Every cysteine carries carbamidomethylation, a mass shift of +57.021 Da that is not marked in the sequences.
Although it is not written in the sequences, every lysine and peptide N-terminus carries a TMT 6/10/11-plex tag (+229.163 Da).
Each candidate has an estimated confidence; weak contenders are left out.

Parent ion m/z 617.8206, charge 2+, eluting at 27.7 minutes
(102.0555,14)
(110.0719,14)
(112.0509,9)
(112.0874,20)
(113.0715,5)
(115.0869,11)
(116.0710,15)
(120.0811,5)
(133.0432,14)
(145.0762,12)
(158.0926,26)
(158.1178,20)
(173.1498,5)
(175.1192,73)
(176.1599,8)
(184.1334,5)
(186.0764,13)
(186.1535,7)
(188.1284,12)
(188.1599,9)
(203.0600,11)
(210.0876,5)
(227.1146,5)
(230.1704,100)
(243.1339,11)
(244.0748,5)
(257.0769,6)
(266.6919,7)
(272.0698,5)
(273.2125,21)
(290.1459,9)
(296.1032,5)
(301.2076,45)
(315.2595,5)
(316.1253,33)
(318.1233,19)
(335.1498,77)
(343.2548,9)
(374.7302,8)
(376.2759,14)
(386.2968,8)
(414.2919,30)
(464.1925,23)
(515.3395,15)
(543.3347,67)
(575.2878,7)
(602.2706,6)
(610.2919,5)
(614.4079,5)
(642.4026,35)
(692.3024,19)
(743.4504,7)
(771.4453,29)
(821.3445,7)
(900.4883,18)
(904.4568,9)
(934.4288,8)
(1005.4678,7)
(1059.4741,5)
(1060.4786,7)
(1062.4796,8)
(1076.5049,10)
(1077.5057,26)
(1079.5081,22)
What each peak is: 175.12 y(1) +R; 335.15 y(2) +C; 464.19 y(3) +E; 692.30 y(5) +VE; 821.34 y(6) +E; 934.43 y(7) +L; 301.21 b(1) +A; 414.29 b(2) +L; 543.33 b(3) +E; 642.40 b(4) +V; 771.45 b(5) +E; 900.49 b(6) +E; 158.09 y(1)-NH3; 318.12 y(2)-NH3; 273.21 a(1); 386.30 a(2); 515.34 a(3); 614.41 a(4); 743.45 a(5); 243.13 LE internal; 102.06 imm E; 112.09 imm R-NH3; 133.04 imm C(cam); 230.17 cleaved tag
Candidate peptides: {"ALEVEECR": "high"}
Modified residues: only the fixed ones; Elemental formula: C48[13C]4H88N13[15N]O18S; Mass error: +3.3 ppm; Bond coverage: 7 of 7; From protein: Basement membrane-specific heparan sulfate proteoglycan core protein (Hspg2, Q05793); Position in protein: 1524-1531; Measured neutral mass: 1233.627 Da; Order not fixed by the main ion series: none

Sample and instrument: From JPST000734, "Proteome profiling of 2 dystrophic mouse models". The sample analysed here came from Mus musculus. Experimental condition: strain: C57BL/6 background; material: tibialis anterior muscle; health: mixed: healthy and Duchenne muscular dystrophy models; time: 80 weeks of age; multiplexed genotypes: wild type, mdx, mdx52 (3 mice each); fraction: IEF fraction 31. Proteolytic enzyme: trypsin. How were the spectra acquired? On Q Exactive, using HCD.